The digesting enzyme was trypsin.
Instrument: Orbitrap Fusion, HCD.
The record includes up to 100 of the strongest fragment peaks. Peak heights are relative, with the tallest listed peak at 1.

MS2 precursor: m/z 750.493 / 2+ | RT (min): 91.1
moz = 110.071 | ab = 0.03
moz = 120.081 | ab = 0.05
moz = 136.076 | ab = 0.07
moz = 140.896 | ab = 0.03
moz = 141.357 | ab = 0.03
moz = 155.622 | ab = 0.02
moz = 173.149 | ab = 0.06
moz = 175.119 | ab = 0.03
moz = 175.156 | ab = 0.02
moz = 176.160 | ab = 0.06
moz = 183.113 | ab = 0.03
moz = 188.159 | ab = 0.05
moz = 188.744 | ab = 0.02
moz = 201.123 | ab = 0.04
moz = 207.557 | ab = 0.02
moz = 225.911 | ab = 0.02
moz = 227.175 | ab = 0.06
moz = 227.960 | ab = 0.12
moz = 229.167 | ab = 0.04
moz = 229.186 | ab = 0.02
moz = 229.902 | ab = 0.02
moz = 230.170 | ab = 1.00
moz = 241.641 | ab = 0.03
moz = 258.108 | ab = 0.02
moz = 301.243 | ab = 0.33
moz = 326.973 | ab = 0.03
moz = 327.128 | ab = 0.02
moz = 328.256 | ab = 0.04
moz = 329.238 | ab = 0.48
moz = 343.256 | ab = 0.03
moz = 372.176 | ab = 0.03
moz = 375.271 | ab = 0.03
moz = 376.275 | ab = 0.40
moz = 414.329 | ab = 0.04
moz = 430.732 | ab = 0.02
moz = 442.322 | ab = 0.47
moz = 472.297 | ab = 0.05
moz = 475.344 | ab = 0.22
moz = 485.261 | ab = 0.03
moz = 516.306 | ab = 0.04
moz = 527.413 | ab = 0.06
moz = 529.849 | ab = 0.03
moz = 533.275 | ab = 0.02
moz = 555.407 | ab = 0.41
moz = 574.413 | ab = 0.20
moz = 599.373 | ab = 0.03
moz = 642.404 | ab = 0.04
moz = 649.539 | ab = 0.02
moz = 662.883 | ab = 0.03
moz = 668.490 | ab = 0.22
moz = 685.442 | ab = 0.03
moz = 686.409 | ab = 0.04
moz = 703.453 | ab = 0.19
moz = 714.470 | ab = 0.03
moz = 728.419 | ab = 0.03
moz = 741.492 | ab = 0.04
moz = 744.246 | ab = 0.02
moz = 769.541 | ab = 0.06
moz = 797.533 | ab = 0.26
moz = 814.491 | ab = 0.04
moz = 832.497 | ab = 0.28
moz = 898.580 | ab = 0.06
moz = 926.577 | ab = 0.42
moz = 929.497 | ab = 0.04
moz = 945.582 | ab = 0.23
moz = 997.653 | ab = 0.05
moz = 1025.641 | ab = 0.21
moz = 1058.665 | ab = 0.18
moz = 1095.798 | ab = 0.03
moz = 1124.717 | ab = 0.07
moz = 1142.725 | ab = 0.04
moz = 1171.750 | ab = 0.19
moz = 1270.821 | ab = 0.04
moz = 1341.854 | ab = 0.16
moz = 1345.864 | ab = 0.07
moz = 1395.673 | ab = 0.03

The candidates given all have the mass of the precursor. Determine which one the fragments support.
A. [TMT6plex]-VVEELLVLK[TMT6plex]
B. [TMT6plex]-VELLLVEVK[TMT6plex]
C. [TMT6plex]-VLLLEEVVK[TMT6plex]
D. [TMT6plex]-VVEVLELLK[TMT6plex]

[TMT6plex]-VLLLEEVVK[TMT6plex], listed as C. b and y ions matched to peaks: 4 for A, 8 for B, 16 for C and 4 for D.

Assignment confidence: almost certain, 99%
Peak labels: int LL at 227.175, cleaved tag at 230.170, a1 at 301.243, b1 at 329.238, int LEE at 372.176, y1 at 376.275, a2 at 414.329, b2 at 442.322, y2 at 475.344, int LLEE at 485.261, a3 at 527.413, b3 at 555.407, y3 at 574.413, b4 at 668.490, y4-H2O at 685.442, y4 at 703.453, precursor-H2O²⁺ at 741.492, a5 at 769.541, b5 at 797.533, y5-H2O at 814.491, y5 at 832.497, a6 at 898.580, b6 at 926.577, y6 at 945.582, a7 at 997.653, b7 at 1025.641, y7 at 1058.665, b8 at 1124.717, y8 at 1171.750